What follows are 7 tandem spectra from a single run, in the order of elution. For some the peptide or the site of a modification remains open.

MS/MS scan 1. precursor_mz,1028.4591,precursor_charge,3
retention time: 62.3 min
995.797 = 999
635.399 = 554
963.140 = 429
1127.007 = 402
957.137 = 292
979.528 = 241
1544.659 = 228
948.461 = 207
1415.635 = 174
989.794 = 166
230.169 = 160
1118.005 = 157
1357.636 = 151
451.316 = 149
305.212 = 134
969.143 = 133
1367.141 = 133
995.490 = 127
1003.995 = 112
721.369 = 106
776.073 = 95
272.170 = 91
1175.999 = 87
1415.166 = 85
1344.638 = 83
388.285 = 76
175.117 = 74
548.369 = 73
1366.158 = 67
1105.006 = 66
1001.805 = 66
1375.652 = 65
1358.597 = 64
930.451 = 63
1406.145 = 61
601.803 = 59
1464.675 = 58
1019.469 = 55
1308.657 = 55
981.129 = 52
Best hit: (ac)-MEEK(tmtpro)DYSEADGLS(ph)ERTT(ph)PSK(tmtpro) (confidence 70%) / (ac)-MEEK(tmtpro)DYSEADGLS(ph)ERT(ph)TPSK(tmtpro) (confidence 15%) / (ac)-MEEK(tmtpro)DYSEADGLSERT(ph)T(ph)PSK(tmtpro) (confidence 5%)
Ions assigned for the leading candidate:
995.797 = 999 "precursor-H3PO4(3+)"
635.399 = 554 "y3"
963.140 = 429 "?"
1127.007 = 402 "?"
957.137 = 292 "?"
979.528 = 241 "?"
1544.659 = 228 "b10"
948.461 = 207 "?"
1415.635 = 174 "?"
989.794 = 166 "?"
230.169 = 160 "?"
1118.005 = 157 "?"
1357.636 = 151 "?"
451.316 = 149 "y1"
305.212 = 134 "intact tag"
969.143 = 133 "?"
1367.141 = 133 "?"
995.490 = 127 "?"
1003.995 = 112 "?"
721.369 = 106 "y10-H3PO4(2+)"
776.073 = 95 "?"
272.170 = 91 "?"
1175.999 = 87 "b17-H3PO4(2+)"
1415.166 = 85 "?"
1344.638 = 83 "?"
388.285 = 76 "?"
175.117 = 74 "?"
548.369 = 73 "?"
1366.158 = 67 "?"
1105.006 = 66 "?"
1001.805 = 66 "?"
1375.652 = 65 "?"
1358.597 = 64 "b8"
930.451 = 63 "?"
1406.145 = 61 "?"
601.803 = 59 "y7(2+)"
1464.675 = 58 "y9-H2O"
1019.469 = 55 "?"
1308.657 = 55 "?"
981.129 = 52 "?"

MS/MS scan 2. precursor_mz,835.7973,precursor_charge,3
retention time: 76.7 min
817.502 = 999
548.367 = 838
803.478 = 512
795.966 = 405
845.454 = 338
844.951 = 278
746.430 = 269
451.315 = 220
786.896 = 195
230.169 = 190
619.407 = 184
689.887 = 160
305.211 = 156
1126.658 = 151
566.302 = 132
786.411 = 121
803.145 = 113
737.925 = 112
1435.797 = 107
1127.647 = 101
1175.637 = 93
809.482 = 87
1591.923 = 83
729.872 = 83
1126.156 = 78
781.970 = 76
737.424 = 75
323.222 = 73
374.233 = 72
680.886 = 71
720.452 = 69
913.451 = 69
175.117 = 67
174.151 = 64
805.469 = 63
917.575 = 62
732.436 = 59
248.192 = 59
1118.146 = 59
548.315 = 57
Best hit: (tmtpro)-S(ph)SGK(tmtpro)TPETLVPTAPK(tmtpro) (confidence 65%) / (tmtpro)-SSGK(tmtpro)T(ph)PETLVPTAPK(tmtpro) (confidence 15%) / (tmtpro)-SSGK(tmtpro)TPET(ph)LVPTAPK(tmtpro) (confidence 10%) / (tmtpro)-SS(ph)GK(tmtpro)TPETLVPTAPK(tmtpro) (confidence 10%)
Ions assigned for the leading candidate:
817.502 = 999 "y5"
548.367 = 838 "y2"
803.478 = 512 "?"
795.966 = 405 "b10-H3PO4(2+)"
845.454 = 338 "b10(2+) isotope"
844.951 = 278 "b10(2+)"
746.430 = 269 "b9-H3PO4(2+)"
451.315 = 220 "y1"
786.896 = 195 "?"
230.169 = 190 "?"
619.407 = 184 "y3"
689.887 = 160 "b8-H3PO4(2+)"
305.211 = 156 "intact tag"
1126.658 = 151 "?"
566.302 = 132 "b5-H2O(2+)"
786.411 = 121 "b9-H2O(2+)"
803.145 = 113 "precursor-H3PO4(3+)"
737.925 = 112 "?"
1435.797 = 107 "?"
1127.647 = 101 "?"
1175.637 = 93 "?"
809.482 = 87 "?"
1591.923 = 83 "?"
729.872 = 83 "b8-H2O(2+)"
1126.156 = 78 "?"
781.970 = 76 "?"
737.424 = 75 "?"
323.222 = 73 "?"
374.233 = 72 "?"
680.886 = 71 "?"
720.452 = 69 "y4"
913.451 = 69 "?"
175.117 = 67 "?"
174.151 = 64 "?"
805.469 = 63 "?"
917.575 = 62 "?"
732.436 = 59 "?"
248.192 = 59 "?"
1118.146 = 59 "?"
548.315 = 57 "?"

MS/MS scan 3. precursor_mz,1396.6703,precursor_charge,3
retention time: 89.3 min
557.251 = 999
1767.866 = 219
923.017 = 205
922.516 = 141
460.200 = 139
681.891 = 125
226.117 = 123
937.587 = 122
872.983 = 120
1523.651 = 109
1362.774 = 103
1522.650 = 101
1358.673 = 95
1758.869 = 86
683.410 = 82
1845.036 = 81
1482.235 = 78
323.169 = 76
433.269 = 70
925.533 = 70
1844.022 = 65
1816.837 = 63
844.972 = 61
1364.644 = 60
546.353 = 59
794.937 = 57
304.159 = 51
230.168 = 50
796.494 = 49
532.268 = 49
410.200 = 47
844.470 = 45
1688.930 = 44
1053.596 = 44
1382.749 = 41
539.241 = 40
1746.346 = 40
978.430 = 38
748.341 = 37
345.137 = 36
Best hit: (tmtpro)-EAK(tmtpro)PGAAEPEVGVPSSLSPSS(ph)PSSSWTETDVEER (confidence 40%) / (tmtpro)-EAK(tmtpro)PGAAEPEVGVPSSLS(ph)PSSPSSSWTETDVEER (confidence 25%) / (tmtpro)-EAK(tmtpro)PGAAEPEVGVPSSLSPS(ph)SPSSSWTETDVEER (confidence 5%) / (tmtpro)-EAK(tmtpro)PGAAEPEVGVPSS(ph)LSPSSPSSSWTETDVEER (confidence 5%) / something else (confidence 25%)
Ions assigned for the leading candidate:
557.251 = 999 "?"
1767.866 = 219 "?"
923.017 = 205 "b13(2+) isotope"
922.516 = 141 "b13(2+)"
460.200 = 139 "?"
681.891 = 125 "b8(2+)"
226.117 = 123 "internal PGA"
937.587 = 122 "b3"
872.983 = 120 "b12(2+)"
1523.651 = 109 "y13 isotope"
1362.774 = 103 "b8"
1522.650 = 101 "y13"
1358.673 = 95 "?"
1758.869 = 86 "?"
683.410 = 82 "?"
1845.036 = 81 "b13 isotope"
1482.235 = 78 "?"
323.169 = 76 "?"
433.269 = 70 "?"
925.533 = 70 "?"
1844.022 = 65 "b13"
1816.837 = 63 "?"
844.972 = 61 "b11(2+) isotope"
1364.644 = 60 "?"
546.353 = 59 "?"
794.937 = 57 "b10(2+)"
304.159 = 51 "y2"
230.168 = 50 "?"
796.494 = 49 "?"
532.268 = 49 "y4"
410.200 = 47 "?"
844.470 = 45 "b11(2+)"
1688.930 = 44 "?"
1053.596 = 44 "?"
1382.749 = 41 "?"
539.241 = 40 "?"
1746.346 = 40 "?"
978.430 = 38 "y8"
748.341 = 37 "y6"
345.137 = 36 "?"

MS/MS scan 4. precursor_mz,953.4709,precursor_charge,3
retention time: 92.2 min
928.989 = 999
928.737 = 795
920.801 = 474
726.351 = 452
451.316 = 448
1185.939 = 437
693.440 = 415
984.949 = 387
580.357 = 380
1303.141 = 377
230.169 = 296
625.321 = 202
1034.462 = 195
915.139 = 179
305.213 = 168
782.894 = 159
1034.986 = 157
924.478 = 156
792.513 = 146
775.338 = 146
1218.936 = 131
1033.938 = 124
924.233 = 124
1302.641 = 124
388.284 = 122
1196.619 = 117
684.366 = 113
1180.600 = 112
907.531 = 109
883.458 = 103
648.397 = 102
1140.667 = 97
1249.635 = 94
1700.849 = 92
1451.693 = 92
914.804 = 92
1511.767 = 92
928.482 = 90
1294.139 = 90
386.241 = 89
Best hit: (tmtpro)-RQLS(ph)FSEDSDLSSDDVLEK(tmtpro) (confidence 90%) / (tmtpro)-RQLSFS(ph)EDSDLSSDDVLEK(tmtpro) (confidence 10%)
Ions assigned for the leading candidate:
928.989 = 999 "?"
928.737 = 795 "?"
920.801 = 474 "precursor-H3PO4(3+)"
726.351 = 452 "b10-H3PO4(2+)"
451.316 = 448 "y1"
1185.939 = 437 "?"
693.440 = 415 "y3"
984.949 = 387 "b15-H3PO4(2+)"
580.357 = 380 "y2"
1303.141 = 377 "?"
230.169 = 296 "?"
625.321 = 202 "b8-H3PO4(2+)"
1034.462 = 195 "?"
915.139 = 179 "?"
305.213 = 168 "intact tag"
782.894 = 159 "b11-H3PO4(2+)"
1034.986 = 157 "?"
924.478 = 156 "?"
792.513 = 146 "y4"
775.338 = 146 "b10(2+)"
1218.936 = 131 "?"
1033.938 = 124 "b15(2+)"
924.233 = 124 "?"
1302.641 = 124 "?"
388.284 = 122 "?"
1196.619 = 117 "y8"
684.366 = 113 "?"
1180.600 = 112 "?"
907.531 = 109 "y5"
883.458 = 103 "?"
648.397 = 102 "?"
1140.667 = 97 "?"
1249.635 = 94 "b8-H3PO4"
1700.849 = 92 "?"
1451.693 = 92 "b10-H3PO4"
914.804 = 92 "?"
1511.767 = 92 "y11"
928.482 = 90 "?"
1294.139 = 90 "?"
386.241 = 89 "b4-H3PO4(2+)"

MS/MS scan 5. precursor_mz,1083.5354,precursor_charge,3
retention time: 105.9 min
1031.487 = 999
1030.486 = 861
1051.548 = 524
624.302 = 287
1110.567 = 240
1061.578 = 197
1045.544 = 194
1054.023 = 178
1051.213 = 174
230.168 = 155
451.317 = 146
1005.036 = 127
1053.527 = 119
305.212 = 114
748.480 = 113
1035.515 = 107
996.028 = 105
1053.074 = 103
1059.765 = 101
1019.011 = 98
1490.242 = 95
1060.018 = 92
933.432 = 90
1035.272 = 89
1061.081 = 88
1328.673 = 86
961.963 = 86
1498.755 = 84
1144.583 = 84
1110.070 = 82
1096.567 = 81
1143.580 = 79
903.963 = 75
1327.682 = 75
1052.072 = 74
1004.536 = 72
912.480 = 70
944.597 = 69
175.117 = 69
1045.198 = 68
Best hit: (tmtpro)-SS(ph)STGNLLDK(tmtpro)DDLAIPPPDYGAASR (confidence 30%) / (tmtpro)-S(ph)SSTGNLLDK(tmtpro)DDLAIPPPDYGAASR (confidence 25%) / (tmtpro)-SSS(ph)TGNLLDK(tmtpro)DDLAIPPPDYGAASR (confidence 25%) / (tmtpro)-SSST(ph)GNLLDK(tmtpro)DDLAIPPPDYGAASR (confidence 10%)
Ions assigned for the leading candidate:
1031.487 = 999 "b7"
1030.486 = 861 "y10"
1051.548 = 524 "?"
624.302 = 287 "y6"
1110.567 = 240 "?"
1061.578 = 197 "b15-H3PO4(2+) isotope"
1045.544 = 194 "?"
1054.023 = 178 "b14(2+) isotope"
1051.213 = 174 "?"
230.168 = 155 "?"
451.317 = 146 "?"
1005.036 = 127 "b14-H3PO4(2+) isotope"
1053.527 = 119 "b14(2+)"
305.212 = 114 "intact tag"
748.480 = 113 "?"
1035.515 = 107 "?"
996.028 = 105 "?"
1053.074 = 103 "?"
1059.765 = 101 "?"
1019.011 = 98 "?"
1490.242 = 95 "?"
1060.018 = 92 "?"
933.432 = 90 "y9"
1035.272 = 89 "?"
1061.081 = 88 "b15-H3PO4(2+)"
1328.673 = 86 "y13 isotope"
961.963 = 86 "?"
1498.755 = 84 "?"
1144.583 = 84 "y11 isotope"
1110.070 = 82 "b15(2+)"
1096.567 = 81 "?"
1143.580 = 79 "y11"
903.963 = 75 "b11(2+)"
1327.682 = 75 "y13"
1052.072 = 74 "?"
1004.536 = 72 "b14-H3PO4(2+)"
912.480 = 70 "b12-H3PO4(2+)"
944.597 = 69 "?"
175.117 = 69 "y1"
1045.198 = 68 "?"

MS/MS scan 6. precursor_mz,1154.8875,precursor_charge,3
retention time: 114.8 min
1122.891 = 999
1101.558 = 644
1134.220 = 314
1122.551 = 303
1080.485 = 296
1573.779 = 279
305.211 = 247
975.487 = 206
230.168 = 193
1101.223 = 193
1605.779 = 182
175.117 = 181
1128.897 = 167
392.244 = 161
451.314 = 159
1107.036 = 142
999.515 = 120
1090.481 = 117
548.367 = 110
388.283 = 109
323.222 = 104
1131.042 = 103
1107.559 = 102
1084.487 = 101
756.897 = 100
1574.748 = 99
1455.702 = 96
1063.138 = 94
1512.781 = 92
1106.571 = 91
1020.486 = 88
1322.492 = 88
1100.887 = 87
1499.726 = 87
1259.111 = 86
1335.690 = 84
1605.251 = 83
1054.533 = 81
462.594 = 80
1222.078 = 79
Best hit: (tmtpro)-SLS(ph)FEM(ox)QQDELIEK(tmtpro)PMSPMQYAR (confidence 55%) / something else (confidence 45%)
Ions assigned:
1122.891 = 999 "?"
1101.558 = 644 "?"
1134.220 = 314 "?"
1122.551 = 303 "?"
1080.485 = 296 "y9"
1573.779 = 279 "?"
305.211 = 247 "intact tag"
975.487 = 206 "?"
230.168 = 193 "?"
1101.223 = 193 "?"
1605.779 = 182 "?"
175.117 = 181 "y1"
1128.897 = 167 "?"
392.244 = 161 "b1"
451.314 = 159 "?"
1107.036 = 142 "?"
999.515 = 120 "?"
1090.481 = 117 "?"
548.367 = 110 "?"
388.283 = 109 "?"
323.222 = 104 "?"
1131.042 = 103 "?"
1107.559 = 102 "?"
1084.487 = 101 "?"
756.897 = 100 "y10(2+)"
1574.748 = 99 "?"
1455.702 = 96 "?"
1063.138 = 94 "?"
1512.781 = 92 "y10"
1106.571 = 91 "?"
1020.486 = 88 "?"
1322.492 = 88 "?"
1100.887 = 87 "?"
1499.726 = 87 "?"
1259.111 = 86 "?"
1335.690 = 84 "?"
1605.251 = 83 "?"
1054.533 = 81 "?"
462.594 = 80 "?"
1222.078 = 79 "?"

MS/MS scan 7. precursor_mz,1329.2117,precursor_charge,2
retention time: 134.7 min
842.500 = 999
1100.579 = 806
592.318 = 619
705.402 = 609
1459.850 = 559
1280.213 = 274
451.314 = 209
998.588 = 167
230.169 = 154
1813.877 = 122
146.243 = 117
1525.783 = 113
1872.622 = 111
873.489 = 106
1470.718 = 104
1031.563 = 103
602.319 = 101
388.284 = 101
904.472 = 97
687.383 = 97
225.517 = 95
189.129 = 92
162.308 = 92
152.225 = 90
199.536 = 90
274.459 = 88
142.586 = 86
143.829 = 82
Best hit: (tmtpro)-ATDIPASAS(ph)PPPVAGVPFFK(tmtpro) (confidence 85%) / something else (confidence 15%)
Ions assigned:
842.500 = 999 "y4"
1100.579 = 806 "b9-H3PO4"
592.318 = 619 "b3"
705.402 = 609 "b4"
1459.850 = 559 "y11"
1280.213 = 274 "precursor-H3PO4(2+)"
451.314 = 209 "y1"
998.588 = 167 "y6"
230.169 = 154 "?"
1813.877 = 122 "?"
146.243 = 117 "?"
1525.783 = 113 "?"
1872.622 = 111 "?"
873.489 = 106 "b6"
1470.718 = 104 "?"
1031.563 = 103 "b8"
602.319 = 101 "?"
388.284 = 101 "?"
904.472 = 97 "?"
687.383 = 97 "?"
225.517 = 95 "?"
189.129 = 92 "?"
162.308 = 92 "?"
152.225 = 90 "?"
199.536 = 90 "?"
274.459 = 88 "?"
142.586 = 86 "?"
143.829 = 82 "?"

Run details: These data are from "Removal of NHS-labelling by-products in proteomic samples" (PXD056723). The study covers Homo sapiens and Bos taurus. Tryptic digests labelled with TMTpro, quenched/treated with Tris, hydroxylamine or methylamine (or methanol, ammonium hydroxide for protein mix, 3 h); channels pooled and phosphopeptides enriched with magnetic Zr IMAC beads; LC-MS/MS on Orbitrap Ascend. Sample conditions: strain: Expi293; material: cell line tryptic peptides; treatment: pooled quench conditions; extract: phosphopeptide enriched (Zr IMAC); pooled channels: Tris, hydroxylamine, methylamine quench. Digested with trypsin. Mass spectrometer Orbitrap Ascend, fragmentation HCD.